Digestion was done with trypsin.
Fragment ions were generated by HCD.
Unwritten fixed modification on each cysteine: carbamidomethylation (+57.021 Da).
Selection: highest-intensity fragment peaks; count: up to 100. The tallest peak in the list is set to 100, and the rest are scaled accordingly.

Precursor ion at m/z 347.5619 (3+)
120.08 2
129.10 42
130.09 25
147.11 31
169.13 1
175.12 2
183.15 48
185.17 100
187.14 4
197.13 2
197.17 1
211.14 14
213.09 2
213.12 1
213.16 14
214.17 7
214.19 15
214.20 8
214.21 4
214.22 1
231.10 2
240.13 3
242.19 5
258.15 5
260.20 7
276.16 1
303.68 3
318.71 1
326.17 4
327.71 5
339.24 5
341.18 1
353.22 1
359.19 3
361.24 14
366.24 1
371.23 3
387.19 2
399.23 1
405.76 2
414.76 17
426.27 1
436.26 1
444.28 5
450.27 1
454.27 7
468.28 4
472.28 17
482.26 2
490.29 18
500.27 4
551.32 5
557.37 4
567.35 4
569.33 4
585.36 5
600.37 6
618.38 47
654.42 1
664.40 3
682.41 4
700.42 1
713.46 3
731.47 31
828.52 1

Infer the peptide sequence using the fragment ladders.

The 3+ precursor ion, m/z 347.5619, has neutral mass 1039.664 Da.

y series read C-terminus first; origin at water plus a proton (19.018):
y1 147.11: +128.09 = K
y2 260.20: +113.09 = L/I
y3 361.24: +101.04 = T
y4 490.29: +129.05 = E
y5 618.38: +128.09 = K
y6 731.47: +113.09 = L/I
y7 828.52: +97.05 = P
From the final y ion to the full peptide (MH+): 212.15 = tentatively L/I + V, order unknown

Together the steps give <gap 212.15>PLKETLK, with each open stretch written as its mass. L = Leu or Ile.

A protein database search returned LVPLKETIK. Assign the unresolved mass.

212.15 = LV (calculated 212.152)
The whole peptide comes to 1039.664 Da, against 1039.664 measured.

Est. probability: 99%
Marked peaks:
129.10 y1-H2O
130.09 y1-NH3
147.11 y1
169.13 int. VP-CO
183.15 int. PL-CO
185.17 a2
197.13 int. VP
211.14 int. PL
213.09 int. ET-H2O
213.16 b2
231.10 int. ET
240.13 int. KE-H2O
242.19 y2-H2O
258.15 int. KE
260.20 y2
339.24 int. PLK
341.18 int. KET-H2O
353.22 int. LKE-H2O
359.19 int. KET
361.24 y3
366.24 y6²⁺
371.23 int. LKE
405.76 y7-H2O²⁺
414.76 y7²⁺
468.28 int. PLKE
472.28 y4-H2O
490.29 y4
569.33 int. PLKET
600.37 y5-H2O
618.38 y5
682.41 int. PLKETI
713.46 y6-H2O
731.47 y6
828.52 y7